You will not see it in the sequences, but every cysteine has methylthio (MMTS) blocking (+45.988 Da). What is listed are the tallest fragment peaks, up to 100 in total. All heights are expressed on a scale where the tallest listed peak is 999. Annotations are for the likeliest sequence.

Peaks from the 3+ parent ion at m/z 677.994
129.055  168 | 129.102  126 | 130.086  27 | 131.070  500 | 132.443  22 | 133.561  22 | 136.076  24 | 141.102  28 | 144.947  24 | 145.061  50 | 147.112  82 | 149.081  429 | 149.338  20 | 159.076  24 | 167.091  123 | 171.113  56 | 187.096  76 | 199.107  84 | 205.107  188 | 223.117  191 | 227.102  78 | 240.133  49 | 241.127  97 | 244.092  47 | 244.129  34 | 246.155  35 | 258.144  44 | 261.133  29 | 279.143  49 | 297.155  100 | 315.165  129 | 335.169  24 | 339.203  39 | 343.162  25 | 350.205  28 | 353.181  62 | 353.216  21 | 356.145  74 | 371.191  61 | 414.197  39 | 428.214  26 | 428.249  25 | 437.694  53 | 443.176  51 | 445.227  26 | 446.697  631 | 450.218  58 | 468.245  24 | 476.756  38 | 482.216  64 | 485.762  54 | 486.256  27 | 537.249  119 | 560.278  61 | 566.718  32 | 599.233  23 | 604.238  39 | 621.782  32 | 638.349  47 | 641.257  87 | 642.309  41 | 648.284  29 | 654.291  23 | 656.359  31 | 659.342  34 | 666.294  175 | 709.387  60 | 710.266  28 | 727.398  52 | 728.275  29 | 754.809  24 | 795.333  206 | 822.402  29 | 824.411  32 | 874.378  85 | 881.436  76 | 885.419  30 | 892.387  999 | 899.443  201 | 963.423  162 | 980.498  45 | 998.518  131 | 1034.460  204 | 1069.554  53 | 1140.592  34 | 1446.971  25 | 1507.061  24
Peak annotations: 129.102 y1-H2O, 130.086 y1-NH3, 147.112 y1, 171.113 int(GL), 199.107 int(PE-CO), 227.102 int(PE), 240.133 b2-H2O, 244.092 int(AN(+0.98)G), 258.144 b2, 339.203 b3-H2O, 343.162 int(AN(+0.98)GV), 356.145 int(PEE), 371.191 int(EGLA), 437.694 y8-H2O 2+, 443.176 int(PEES), 446.697 y8 2+, 450.218 y4, 468.245 b4-H2O, 482.216 y9 2+, 486.256 b4, 537.249 y5, 638.349 b6-H2O, 648.284 y6-H2O, 656.359 b6, 666.294 y6, 709.387 b7-H2O, 727.398 b7, 795.333 y7, 824.411 b8-H2O, 874.378 y8-H2O, 881.436 b9-H2O, 892.387 y8, 899.443 b9, 963.423 y9, 980.498 b10-H2O, 998.518 b10, 1034.460 y10, 1069.554 b11, 1140.592 b12
Interpretation: EKVEGLAN(+0.98)GVAAPEESSSEK
Assignment confidence: 0.98
Mods: deamidation on N8 | Calculated monoisotopic mass: 2030.9644 Da | Matched intensity: 58% | Bonds covered: 13 of 19 | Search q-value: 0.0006

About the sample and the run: The sample under study is from Marchantia polymorpha. Protease used: trypsin. Setup: Orbitrap Exploris 480, HCD.